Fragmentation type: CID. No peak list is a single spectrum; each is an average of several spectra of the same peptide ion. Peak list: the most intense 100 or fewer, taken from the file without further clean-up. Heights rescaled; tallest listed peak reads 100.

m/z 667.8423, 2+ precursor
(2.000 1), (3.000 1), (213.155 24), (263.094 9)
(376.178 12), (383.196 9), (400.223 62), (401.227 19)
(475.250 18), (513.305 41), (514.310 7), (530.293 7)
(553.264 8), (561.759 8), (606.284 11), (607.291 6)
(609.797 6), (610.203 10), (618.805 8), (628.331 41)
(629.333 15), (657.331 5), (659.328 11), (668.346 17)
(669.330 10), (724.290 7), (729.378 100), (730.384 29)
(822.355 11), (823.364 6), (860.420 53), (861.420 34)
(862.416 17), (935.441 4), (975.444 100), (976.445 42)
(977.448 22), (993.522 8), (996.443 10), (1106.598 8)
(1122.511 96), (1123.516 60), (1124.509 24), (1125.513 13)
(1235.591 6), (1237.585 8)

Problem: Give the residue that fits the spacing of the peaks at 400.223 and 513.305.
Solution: With a residue mass of 113.084, leucine or isoleucine (L/I) matches the gap of 113.082.

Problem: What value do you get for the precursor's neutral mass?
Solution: That works out to 1333.670 Da: (m/z − 1.00728) × 2.

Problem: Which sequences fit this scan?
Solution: VLFDMTDIPQR
Probability: 99%
Competing matches: n/a

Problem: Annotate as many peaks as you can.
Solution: 213.155: b_2, 263.094: int(FD), 376.178: int(LFD), 383.196: y_3-NH3, 400.223: y_3, 401.227: y_3 isotope, 475.250: b_4, 513.305: y_4, 514.310: y_4 isotope, 561.759: y_9++, 606.284: b_5, 607.291: b_5 isotope, 609.797: y_10-NH3++, 628.331: y_5, 629.333: y_5 isotope, 659.328: precursor-NH3++, 729.378: y_6, 730.384: y_6 isotope, 822.355: b_7, 823.364: b_7 isotope, 860.420: y_7, 861.420: y_7 isotope, 862.416: y_7 2nd isotope, 935.441: b_8, 975.444: y_8, 976.445: y_8 isotope, 977.448: y_8 2nd isotope, 1122.511: y_9, 1123.516: y_9 isotope, 1124.509: y_9 2nd isotope, 1125.513: y_9 3rd isotope, 1235.591: y_10

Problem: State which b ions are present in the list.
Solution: b2, b4, b5, b7 and b8.

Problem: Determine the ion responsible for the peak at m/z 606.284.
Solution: m/z 606.284 is b_5: the first 5 residues (VLFDM), charge 1+.

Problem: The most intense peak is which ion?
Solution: Ion: y_8. m/z: 975.444. Corresponds to the last 8 residues (DMTDIPQR), charge 1+.

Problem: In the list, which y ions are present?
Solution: y3, y4, y5, y6, y7, y8, y9 and y10.